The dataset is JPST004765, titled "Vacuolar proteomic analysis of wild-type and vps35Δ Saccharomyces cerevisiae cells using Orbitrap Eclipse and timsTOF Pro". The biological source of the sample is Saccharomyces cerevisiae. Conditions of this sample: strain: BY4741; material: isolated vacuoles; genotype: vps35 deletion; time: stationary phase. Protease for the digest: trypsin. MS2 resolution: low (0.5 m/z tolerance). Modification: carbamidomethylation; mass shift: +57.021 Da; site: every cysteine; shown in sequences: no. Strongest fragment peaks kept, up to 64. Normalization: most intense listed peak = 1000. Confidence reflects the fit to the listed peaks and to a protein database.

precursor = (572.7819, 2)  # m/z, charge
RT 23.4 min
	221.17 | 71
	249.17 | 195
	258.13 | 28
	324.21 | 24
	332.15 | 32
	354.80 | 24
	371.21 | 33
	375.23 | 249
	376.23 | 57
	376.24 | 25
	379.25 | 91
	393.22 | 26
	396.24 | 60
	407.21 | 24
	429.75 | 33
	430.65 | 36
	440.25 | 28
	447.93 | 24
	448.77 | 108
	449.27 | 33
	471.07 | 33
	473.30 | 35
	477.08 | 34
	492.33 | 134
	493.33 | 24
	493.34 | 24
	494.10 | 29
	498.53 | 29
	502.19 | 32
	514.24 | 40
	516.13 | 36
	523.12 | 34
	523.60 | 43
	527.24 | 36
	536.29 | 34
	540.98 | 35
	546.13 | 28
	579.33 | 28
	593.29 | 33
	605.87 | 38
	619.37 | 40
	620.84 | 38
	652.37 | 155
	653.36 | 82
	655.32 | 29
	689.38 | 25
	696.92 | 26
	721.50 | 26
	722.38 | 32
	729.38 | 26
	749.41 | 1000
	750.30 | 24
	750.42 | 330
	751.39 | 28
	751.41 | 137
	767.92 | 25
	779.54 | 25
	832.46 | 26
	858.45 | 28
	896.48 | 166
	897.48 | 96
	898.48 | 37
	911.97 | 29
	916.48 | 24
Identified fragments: 221.17 = a2 | 249.17 = b2 | 375.23 = y6++ | 379.25 = y3 | 396.24 = b3 | 448.77 = y7++ | 492.33 = y4 | 493.33 = b4 | 652.37 = y5 | 653.36 = b5 | 749.41 = y6 | 750.30 = y6 isotope | 896.48 = y7 | 897.48 = y7 isotope
Candidate peptides:
- TFFPCLFGR [secure, 99%]
PTMs: only the fixed ones; Molecular formula: C55H77N13O12S; Monoisotopic mass: 1143.5535 Da; Matched intensity: 56%; From protein: Phosphatidylinositol 4-kinase LSB6 (LSB6, P42951); Position in protein: 213-221; Taxon: Saccharomyces cerevisiae; Precursor neutral mass: 1143.549 Da; Residues the ladder does not order: T1-F2, F7-R9